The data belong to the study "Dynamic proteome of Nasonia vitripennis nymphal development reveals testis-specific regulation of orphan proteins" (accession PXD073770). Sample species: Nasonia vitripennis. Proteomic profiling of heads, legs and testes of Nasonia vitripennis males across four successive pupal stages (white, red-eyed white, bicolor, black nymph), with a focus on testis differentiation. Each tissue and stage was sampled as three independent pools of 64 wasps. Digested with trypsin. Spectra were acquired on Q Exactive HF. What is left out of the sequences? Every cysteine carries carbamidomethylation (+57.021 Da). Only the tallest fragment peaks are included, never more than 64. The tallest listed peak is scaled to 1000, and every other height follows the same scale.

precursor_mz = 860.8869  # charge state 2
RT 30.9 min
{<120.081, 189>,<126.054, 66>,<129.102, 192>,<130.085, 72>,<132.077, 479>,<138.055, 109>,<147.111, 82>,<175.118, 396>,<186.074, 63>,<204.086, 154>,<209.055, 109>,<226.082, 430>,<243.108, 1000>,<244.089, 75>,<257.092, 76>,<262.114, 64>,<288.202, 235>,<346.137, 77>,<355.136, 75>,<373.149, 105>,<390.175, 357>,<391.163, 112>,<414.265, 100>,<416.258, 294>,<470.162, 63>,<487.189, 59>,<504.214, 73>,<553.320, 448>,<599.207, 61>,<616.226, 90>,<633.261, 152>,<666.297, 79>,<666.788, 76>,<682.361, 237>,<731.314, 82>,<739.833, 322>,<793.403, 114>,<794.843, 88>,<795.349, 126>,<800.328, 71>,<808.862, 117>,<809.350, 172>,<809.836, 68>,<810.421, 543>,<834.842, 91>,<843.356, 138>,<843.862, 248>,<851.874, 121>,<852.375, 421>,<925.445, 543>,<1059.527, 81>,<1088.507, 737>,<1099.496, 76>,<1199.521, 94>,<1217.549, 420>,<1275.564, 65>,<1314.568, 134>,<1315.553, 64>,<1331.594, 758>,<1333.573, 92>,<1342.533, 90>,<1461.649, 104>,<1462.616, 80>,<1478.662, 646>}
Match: NQFNEYDQEHQIR
Probability correct: 0.99
Other possibilities: -
PTMs: none; Formula: C73H105N23O26; Intensity explained: 70%; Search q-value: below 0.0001; Protein match: Phosphomannomutase (100121864, A0A7M7G6T3); Position in protein: 142-154
Fragment ions:
mz,ion
243.108,b2
1331.594,y10
1088.507,y8
1478.662,y11
925.445,y7
810.421,y6
553.320,y4
226.082,b2-NH3
852.375,precursor-NH3++
1217.549,y9
175.118,y1
390.175,b3
739.833,y11++
416.258,y3
682.361,y5
288.202,y2
120.081,imm. F
633.261,b5
1314.568,y10-NH3
795.349,y12-NH3++
851.874,precursor-H2O++
391.163,int(FNE)
373.149,b3-NH3
731.314,y11-NH3++
666.297,y10++
504.214,b4
487.189,b4-NH3